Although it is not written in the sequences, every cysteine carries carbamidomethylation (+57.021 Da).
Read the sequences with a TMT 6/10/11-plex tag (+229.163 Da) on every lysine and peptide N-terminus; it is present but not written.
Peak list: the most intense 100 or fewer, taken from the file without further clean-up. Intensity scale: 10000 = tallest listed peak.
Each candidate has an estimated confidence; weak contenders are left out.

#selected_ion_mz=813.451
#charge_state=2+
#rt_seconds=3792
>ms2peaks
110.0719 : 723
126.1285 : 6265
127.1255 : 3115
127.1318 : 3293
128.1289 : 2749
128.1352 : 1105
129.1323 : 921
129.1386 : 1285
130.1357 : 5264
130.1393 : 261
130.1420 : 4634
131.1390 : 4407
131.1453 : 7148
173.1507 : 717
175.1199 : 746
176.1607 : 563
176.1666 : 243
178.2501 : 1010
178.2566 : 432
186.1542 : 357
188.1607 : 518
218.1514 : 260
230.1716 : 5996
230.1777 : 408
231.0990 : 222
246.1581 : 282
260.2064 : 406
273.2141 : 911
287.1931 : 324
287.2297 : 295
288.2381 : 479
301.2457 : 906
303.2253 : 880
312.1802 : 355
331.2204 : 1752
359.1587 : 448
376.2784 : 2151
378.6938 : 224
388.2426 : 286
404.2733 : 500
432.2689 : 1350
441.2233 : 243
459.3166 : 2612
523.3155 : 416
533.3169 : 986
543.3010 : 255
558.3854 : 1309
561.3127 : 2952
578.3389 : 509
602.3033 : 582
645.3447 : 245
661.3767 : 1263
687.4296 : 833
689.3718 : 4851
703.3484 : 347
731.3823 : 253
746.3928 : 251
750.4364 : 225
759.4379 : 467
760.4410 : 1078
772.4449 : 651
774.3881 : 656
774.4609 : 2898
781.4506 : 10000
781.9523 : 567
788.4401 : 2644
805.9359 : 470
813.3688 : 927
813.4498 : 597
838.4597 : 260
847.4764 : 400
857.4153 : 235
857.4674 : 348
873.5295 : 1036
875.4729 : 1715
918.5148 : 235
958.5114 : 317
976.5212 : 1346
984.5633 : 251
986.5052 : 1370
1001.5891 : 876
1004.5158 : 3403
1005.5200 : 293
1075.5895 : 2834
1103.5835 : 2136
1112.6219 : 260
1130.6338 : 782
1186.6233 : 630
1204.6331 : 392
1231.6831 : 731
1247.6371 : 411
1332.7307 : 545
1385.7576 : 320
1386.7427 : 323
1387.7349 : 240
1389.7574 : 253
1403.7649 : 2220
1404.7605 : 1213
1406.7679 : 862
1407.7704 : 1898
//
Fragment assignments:
y1 +K 376.2784
y2 +M(ox) 523.3155
y5 +SEV 838.4597
b1 +T 331.2204
b2 +T 432.2689
b3 +E 561.3127
b4 +Q 689.3718
b5 +V 788.4401
b6 +S 875.4729
b7 +E 1004.5158
b8 +V 1103.5835
y2-CH4SO 459.3166
y3-CH4SO 558.3854
y4-CH4SO 687.4296
y5-CH4SO 774.4609
y6-CH4SO 873.5295
y7-CH4SO 1001.5891
y8-CH4SO 1130.6338
y9-CH4SO 1231.6831
b3-H2O 543.3010
b6-H2O 857.4674
b7-H2O 986.5052
b9-CH4SO 1186.6233
a1 303.2253
a2 404.2733
a3 533.3169
a4 661.3767
a5 760.4410
a6 847.4764
a7 976.5212
a8 1075.5895
p-CH4SO++ 781.4506
p++ 813.4498
TEQ internal 359.1587
whole tag 230.1716
reporter 126.1285
reporter 127.1255
reporter 127.1318
reporter 128.1289
reporter 128.1352
reporter 129.1323
reporter 129.1386
reporter 130.1357
reporter 130.1393
reporter 130.1420
reporter 131.1390
reporter 131.1453
p-CH4SO++ isotope 781.9523
b7 isotope 1005.5200
Hits:
1. TTEQVSEVM(ox)K (confidence 0.99)
PTMs: oxidation on M9
Chemical formula: C63[13C]8H122N14[15N]2O24S
Monoisotopic mass: 1624.8748 Da
Intensity explained: 80%
Bonds covered: 9 of 9
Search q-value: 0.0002
Protein match: FAD linked oxidase domain protein (Dhaf_4518, B8FWM1)
Protein positions: 50-59
Stretches of unproven order: none

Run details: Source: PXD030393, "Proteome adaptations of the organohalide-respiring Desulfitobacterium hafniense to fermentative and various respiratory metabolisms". The sample originates from Desulfitobacterium hafniense DCB-2. Sample details: strain: DCB-2; material: cells; extract: OFF-Gel peptide fraction; fraction: 01. Enzyme used for proteolysis: trypsin. Fragment spectra were generated by HCD and measured on Orbitrap Fusion Lumos.